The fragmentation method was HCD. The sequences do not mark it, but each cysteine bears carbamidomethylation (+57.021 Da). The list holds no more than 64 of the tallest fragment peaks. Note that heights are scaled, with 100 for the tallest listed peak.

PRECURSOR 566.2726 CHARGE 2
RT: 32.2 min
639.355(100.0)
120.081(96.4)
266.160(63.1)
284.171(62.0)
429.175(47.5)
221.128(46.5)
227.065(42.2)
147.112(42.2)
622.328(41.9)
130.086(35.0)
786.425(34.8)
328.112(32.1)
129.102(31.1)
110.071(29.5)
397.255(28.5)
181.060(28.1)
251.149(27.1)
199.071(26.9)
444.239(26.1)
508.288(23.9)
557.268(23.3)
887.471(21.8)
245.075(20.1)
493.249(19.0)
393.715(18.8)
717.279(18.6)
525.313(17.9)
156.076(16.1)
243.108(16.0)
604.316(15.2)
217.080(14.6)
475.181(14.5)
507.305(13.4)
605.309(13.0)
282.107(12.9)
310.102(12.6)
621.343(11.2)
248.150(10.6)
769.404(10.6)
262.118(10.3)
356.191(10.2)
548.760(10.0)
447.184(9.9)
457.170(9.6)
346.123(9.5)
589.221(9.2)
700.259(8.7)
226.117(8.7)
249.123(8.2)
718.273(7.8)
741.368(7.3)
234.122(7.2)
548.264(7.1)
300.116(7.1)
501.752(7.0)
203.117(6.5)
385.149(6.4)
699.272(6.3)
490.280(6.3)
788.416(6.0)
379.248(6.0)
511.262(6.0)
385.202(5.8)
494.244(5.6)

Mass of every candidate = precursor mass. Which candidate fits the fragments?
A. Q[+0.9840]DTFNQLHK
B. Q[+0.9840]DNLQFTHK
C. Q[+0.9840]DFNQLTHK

A
A count of matched b and y ions gives 12 for A, 6 for B and 6 for C.

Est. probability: 99%
Identified fragments: 147.11 y(1) | 284.17 y(2) | 397.26 y(3) | 525.31 y(4) | 639.36 y(5) | 786.43 y(6) | 393.72 y(6)²⁺ | 887.47 y(7) | 444.24 y(7)²⁺ | 501.75 y(8)²⁺ | 245.08 b(2) | 346.12 b(3) | 129.10 y(1)-H2O | 130.09 y(1)-NH3 | 266.16 y(2)-H2O | 507.31 y(4)-H2O | 508.29 y(4)-NH3 | 622.33 y(5)-NH3 | 769.40 y(6)-NH3 | 385.20 y(6)-NH3²⁺ | 227.07 b(2)-H2O | 328.11 b(3)-H2O | 475.18 b(4)-H2O | 589.22 b(5)-H2O | 717.28 b(6)-H2O | 217.08 a(2) | 557.27 precursor-H2O²⁺ | 221.13 TF-CO internal | 234.12 FN-CO internal | 243.11 NQ internal | 249.12 TF internal | 251.15 LH internal | 262.12 FN internal | 356.19 NQL internal | 493.25 NQLH internal | 110.07 immonium H | 120.08 immonium F